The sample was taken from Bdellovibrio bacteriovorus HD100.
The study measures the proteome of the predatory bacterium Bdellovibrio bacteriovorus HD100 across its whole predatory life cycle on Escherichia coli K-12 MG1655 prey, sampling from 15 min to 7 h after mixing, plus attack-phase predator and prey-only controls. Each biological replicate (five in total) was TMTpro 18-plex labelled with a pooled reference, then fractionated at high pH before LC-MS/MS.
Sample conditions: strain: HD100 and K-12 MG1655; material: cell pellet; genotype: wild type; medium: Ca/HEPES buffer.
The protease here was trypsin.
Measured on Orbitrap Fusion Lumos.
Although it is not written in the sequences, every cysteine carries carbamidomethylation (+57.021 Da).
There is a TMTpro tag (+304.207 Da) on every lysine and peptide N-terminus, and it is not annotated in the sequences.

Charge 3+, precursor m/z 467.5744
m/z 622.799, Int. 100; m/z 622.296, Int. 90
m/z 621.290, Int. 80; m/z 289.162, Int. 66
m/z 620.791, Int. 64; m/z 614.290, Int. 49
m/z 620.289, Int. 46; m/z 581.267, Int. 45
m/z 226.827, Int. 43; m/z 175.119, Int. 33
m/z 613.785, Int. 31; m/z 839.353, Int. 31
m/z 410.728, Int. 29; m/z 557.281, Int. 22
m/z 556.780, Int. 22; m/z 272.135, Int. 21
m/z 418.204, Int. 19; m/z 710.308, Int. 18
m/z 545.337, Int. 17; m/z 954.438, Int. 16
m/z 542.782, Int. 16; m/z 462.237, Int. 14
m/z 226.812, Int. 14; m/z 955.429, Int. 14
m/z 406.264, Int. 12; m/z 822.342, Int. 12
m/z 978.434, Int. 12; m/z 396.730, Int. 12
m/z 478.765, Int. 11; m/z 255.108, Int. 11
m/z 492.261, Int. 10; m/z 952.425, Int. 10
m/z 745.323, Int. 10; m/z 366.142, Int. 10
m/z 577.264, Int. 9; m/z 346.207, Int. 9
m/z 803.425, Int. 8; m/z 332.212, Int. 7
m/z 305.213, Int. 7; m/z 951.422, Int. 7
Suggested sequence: TREEYENR
Match confidence: firm
Chemical formula: C52[13C]7H94N16[15N]2O21
Theoretical neutral mass: 1399.7016 Da
Error: -0.2 ppm
Intensity explained: 36%
Precursor neutral mass: 1399.701 Da
Order not fixed by the main ion series: none
Annotation:
m/z 175.119: y1
m/z 289.162: y2
m/z 418.204: y3
m/z 581.267: y4
m/z 710.308: y5
m/z 839.353: y6
m/z 406.264: b1
m/z 346.207: b3^2
m/z 410.728: b4^2
m/z 492.261: b5^2
m/z 556.780: b6^2
m/z 272.135: y2-NH3
m/z 978.434: y7-NH3
m/z 545.337: b2-NH3
m/z 803.425: b4-NH3
m/z 305.213: intact tag
m/z 557.281: b6^2 iso1